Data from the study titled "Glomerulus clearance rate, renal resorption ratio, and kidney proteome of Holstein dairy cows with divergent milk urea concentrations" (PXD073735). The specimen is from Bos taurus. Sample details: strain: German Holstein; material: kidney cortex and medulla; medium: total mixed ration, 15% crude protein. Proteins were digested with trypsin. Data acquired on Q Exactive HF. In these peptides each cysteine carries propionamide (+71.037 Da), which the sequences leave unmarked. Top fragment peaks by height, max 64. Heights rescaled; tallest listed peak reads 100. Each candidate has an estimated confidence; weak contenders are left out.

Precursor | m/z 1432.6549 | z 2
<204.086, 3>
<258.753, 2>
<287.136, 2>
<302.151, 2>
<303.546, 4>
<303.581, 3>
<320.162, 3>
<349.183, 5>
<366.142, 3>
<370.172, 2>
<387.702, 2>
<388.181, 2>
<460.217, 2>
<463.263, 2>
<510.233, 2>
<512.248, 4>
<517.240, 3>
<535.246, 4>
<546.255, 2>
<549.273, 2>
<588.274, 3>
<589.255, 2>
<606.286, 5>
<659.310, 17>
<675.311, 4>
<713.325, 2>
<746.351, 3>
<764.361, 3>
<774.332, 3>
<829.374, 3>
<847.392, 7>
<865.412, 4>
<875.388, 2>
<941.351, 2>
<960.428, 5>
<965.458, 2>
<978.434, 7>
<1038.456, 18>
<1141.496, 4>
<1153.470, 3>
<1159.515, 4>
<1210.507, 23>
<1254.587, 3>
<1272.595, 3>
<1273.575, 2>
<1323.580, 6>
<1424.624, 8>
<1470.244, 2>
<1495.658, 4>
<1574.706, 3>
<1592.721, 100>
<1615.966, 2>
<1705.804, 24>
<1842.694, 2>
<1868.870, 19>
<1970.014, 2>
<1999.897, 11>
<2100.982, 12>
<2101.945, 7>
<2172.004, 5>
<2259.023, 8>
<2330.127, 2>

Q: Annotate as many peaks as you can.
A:
* 349.183 = y3
* 512.248 = y4
* 659.310 = y5
* 774.332 = y6
* 875.388 = y7
* 1038.456 = y8
* 1153.470 = y9
* 1210.507 = y10
* 1323.580 = y11
* 1424.624 = y12
* 1495.658 = y13
* 1592.721 = y14
* 1705.804 = y15
* 1868.870 = y16
* 1999.897 = y17
* 2100.982 = y18
* 2172.004 = y19
* 2259.023 = y20
* 320.162 = b3
* 535.246 = b5
* 606.286 = b6
* 764.361 = b8
* 865.412 = b9
* 1159.515 = b11
* 1272.595 = b12
* 1574.706 = y14-18
* 302.151 = b3-18
* 517.240 = b5-18
* 588.274 = b6-18
* 589.255 = b6-17
* 675.311 = b7-18
* 746.351 = b8-18
* 847.392 = b9-18
* 978.434 = b10-18
* 1141.496 = b11-18
* 1254.587 = b12-18
* 287.136 = internal SQA
* 388.181 = internal TSQA

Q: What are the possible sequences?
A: AFTSQASATMYLPATIGDYTDFYSSR
How sure: confident, 99%

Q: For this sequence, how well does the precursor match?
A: The theoretical m/z is 1432.6578, which gives an error of -2.0 ppm.